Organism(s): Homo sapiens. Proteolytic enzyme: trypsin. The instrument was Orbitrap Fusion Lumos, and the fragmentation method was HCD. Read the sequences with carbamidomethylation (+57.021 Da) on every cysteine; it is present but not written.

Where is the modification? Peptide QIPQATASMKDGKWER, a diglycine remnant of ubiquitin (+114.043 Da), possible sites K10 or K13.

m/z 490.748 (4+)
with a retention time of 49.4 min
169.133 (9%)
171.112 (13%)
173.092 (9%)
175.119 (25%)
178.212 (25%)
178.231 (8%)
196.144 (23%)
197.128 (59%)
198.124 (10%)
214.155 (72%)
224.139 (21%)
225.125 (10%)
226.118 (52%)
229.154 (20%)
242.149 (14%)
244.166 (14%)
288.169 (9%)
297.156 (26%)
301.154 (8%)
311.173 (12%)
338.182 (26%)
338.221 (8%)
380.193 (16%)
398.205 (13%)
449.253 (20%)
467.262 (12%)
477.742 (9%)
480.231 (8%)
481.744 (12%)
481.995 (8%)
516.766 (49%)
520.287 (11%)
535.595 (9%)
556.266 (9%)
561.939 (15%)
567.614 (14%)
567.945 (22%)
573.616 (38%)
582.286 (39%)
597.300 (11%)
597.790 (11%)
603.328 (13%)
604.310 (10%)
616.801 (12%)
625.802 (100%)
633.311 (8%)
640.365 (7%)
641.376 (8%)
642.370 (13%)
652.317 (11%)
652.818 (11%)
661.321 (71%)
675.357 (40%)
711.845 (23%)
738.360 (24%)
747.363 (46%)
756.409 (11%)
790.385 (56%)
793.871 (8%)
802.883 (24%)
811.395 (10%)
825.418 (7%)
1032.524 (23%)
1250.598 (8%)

Checked against y5(2+) at 338.182, y5 at 675.357 and y6 at 790.385: K10 fits, no fit for K13. The location is K10: QIPQATASMK[GG]DGKWER.

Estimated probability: 99%
Fragment annotation: 625.802 y9(2+), 214.155 a2, 661.321 y10(2+), 790.385 y6, 226.118 internal-PQ, 516.766 y7(2+), 747.363 y12(2+), 675.357 y5, 582.286 y8(2+), 573.616 y14(3+), 338.182 y5(2+), 297.156 internal-PQA, 175.119 y1, 802.883 y13-NH3(2+), 738.360 y12-H2O(2+), 1032.524 y7, 711.845 y11(2+), 224.139 b2-H2O, 449.253 b4-H2O, 242.149 b2, 398.205 internal-PQAT, 467.262 b4, 616.801 y9-H2O(2+), 652.818 y10-H2O(2+) 13C, 520.287 b5-H2O, 652.317 y10-H2O(2+), 811.395 y13(2+), 198.124 internal-PQ-CO, 225.125 b2-NH3, 173.092 internal-AT, 301.154 internal-QAT, 1250.598 y9